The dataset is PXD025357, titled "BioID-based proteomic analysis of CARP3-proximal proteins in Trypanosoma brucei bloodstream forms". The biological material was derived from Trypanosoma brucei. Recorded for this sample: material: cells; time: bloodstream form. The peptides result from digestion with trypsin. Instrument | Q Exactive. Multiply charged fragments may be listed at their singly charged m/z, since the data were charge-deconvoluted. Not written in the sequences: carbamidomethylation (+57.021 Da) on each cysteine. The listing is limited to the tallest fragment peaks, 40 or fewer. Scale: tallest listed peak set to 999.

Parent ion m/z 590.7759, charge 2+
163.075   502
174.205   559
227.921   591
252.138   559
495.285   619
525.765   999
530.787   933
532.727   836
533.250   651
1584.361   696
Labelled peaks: b4 (533.25)
Best match: FTFHSQEER [60%]
Neutral mass: 1179.537 Da